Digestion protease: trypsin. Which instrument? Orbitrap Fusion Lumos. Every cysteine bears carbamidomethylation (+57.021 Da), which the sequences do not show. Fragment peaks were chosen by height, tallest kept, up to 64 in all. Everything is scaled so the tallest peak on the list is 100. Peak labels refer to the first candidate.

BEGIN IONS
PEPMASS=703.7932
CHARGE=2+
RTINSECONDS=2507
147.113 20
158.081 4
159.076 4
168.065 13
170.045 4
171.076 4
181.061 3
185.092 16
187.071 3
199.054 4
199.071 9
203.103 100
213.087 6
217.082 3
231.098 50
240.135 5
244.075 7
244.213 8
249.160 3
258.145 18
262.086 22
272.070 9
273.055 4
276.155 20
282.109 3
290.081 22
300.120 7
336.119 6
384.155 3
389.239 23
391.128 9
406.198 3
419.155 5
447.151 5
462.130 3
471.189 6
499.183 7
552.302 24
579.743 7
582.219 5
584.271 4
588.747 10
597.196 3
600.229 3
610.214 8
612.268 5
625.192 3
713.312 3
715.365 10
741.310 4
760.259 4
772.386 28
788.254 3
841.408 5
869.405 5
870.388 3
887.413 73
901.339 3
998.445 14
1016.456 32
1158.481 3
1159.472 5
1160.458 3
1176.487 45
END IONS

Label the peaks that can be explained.
- y1 +K, 147.113
- y2 +E, 276.155
- y3 +L, 389.239
- y4 +Y, 552.302
- y5 +Y, 715.365
- y6 +G, 772.386
- y7 +N(+0.98), 887.413
- y8 +E, 1016.456
- y9 +C, 1176.487
- y9(2+), 588.747
- b2 +TE, 231.098
- b3 +C, 391.128
- y2-H2O, 258.145
- y7-H2O, 869.405
- y7-NH3, 870.388
- y8-H2O, 998.445
- y9-H2O, 1158.481
- y9-H2O(2+), 579.743
- b2-H2O, 213.087
- a2, 203.103
- int EC-CO, 262.086
- int EC-H2O, 272.070
- int EC, 290.081
- int N(+0.98)GY, 336.119
- int GYY, 384.155
- int YLE, 406.198
- int CEN(+0.98)G, 462.130
- int N(+0.98)GYY, 499.183

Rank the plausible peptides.
TECEN(+0.98)GYYLEK (very strong)